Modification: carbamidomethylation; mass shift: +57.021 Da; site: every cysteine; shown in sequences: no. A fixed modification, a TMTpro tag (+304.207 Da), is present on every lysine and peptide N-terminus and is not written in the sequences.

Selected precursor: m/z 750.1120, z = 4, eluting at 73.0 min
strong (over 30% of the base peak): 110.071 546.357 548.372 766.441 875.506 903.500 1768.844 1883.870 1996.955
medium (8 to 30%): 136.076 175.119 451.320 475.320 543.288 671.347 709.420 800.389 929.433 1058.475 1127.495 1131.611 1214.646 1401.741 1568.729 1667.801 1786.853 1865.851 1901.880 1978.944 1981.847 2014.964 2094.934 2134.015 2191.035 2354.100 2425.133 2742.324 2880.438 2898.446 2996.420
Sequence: GLAYGHIDTVVARDS[Phospho]EEEGAGPVDR [95%]
Chemical formula: C118[13C]7H199N34[15N]2O47P
Theoretical neutral mass: 2996.4201 Da
Backbone bonds with an ion: 13 of 24
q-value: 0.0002
Organism: Mus musculus
Order taken from the database: G1-L2, T9-S15, G19-A20, G21-D24
Peak assignments:
m/z 110.071: immonium H
m/z 136.076: immonium Y
m/z 175.119: y1
m/z 475.320: b2
m/z 543.288: y5
m/z 546.357: b3
m/z 671.347: y7
m/z 709.420: b4
m/z 766.441: b5
m/z 800.389: y8
m/z 875.506: a6
m/z 903.500: b6
m/z 929.433: y9
m/z 1058.475: y10
m/z 1127.495: y11-H3PO4
m/z 1131.611: b8
m/z 1214.646: b9-H2O
m/z 1568.729: y15-H3PO4
m/z 1667.801: y16-H3PO4
m/z 1768.844: y17-H3PO4
m/z 1883.870: y18-H3PO4
m/z 1981.847: y18
m/z 1996.955: y19-H3PO4
m/z 2094.934: y19
m/z 2134.015: y20-H3PO4
m/z 2191.035: y21-H3PO4
m/z 2354.100: y22-H3PO4
m/z 2425.133: y23-H3PO4

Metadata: The sample was taken from Mus musculus. The sample: material: chondrocytes; extract: phosphopeptide enriched (Fe-NTA); fraction: 04. Digestion: trypsin. For these measurements the instrument was Orbitrap Fusion Lumos.